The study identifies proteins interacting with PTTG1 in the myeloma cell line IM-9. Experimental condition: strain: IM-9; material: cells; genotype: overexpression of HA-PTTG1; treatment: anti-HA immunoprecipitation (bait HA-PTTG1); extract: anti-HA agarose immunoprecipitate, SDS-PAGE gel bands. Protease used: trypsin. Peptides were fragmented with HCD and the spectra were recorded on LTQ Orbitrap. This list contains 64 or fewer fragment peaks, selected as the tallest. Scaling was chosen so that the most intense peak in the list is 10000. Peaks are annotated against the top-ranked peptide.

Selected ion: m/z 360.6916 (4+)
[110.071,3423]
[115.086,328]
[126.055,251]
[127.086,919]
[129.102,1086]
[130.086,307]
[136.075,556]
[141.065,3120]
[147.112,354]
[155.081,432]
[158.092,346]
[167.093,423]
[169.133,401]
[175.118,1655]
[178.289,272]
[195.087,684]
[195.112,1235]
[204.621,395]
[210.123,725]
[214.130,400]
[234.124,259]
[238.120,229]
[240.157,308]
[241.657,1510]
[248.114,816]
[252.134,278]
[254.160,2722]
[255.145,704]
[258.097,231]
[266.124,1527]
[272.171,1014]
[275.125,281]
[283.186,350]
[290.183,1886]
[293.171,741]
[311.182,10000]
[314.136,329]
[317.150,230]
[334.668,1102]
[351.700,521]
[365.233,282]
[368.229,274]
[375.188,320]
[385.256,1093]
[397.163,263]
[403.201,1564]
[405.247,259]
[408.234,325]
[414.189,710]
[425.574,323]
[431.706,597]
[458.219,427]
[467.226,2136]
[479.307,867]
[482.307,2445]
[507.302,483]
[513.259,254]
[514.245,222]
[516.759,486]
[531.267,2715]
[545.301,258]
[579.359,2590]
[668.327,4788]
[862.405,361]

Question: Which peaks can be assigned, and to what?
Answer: 175.118 [y1 +R]; 272.171 [y2 +P]; 531.267 [y4 +QM]; 668.327 [y5 +H]; 334.668 [y5^2]; 403.201 [y6^2 +H]; 862.405 [y7 +G]; 431.706 [y7^2]; 467.226 [y8^2 +A]; 516.759 [y9^2 +V]; 254.160 [b2 +RP]; 311.182 [b3 +G]; 408.234 [b4 +P]; 204.621 [b4^2]; 507.302 [b5 +V]; 158.092 [y1-17]; 255.145 [y2-17]; 513.259 [y4-18]; 514.245 [y4-17]; 293.171 [b3-18]; 283.186 [a3]; 479.307 [a5]; 127.086 [internal PG-28]; 155.081 [internal PG]; 167.093 [internal GH-28]; 195.087 [internal GH]; 252.134 [internal PGP]; 266.124 [internal HQ]; 275.125 [internal HH]; 397.163 [internal HQM]; 110.071 [immonium H]

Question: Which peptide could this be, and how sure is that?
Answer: RPGPVAGHHQMPR
Estimated confidence: 0.99

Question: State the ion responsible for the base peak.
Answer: Peak m/z 311.182 -> b3: the first 3 residues (RPG), charge 1+.

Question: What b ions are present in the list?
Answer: b2, b3, b4 and b5.

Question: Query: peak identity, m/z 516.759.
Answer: The identity of the m/z 516.759 peak is y9^2: the last 9 residues (VAGHHQMPR), charge 2+.

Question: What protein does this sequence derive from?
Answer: Protein transport protein Sec31A (SEC31A, O94979), residues 813 to 825.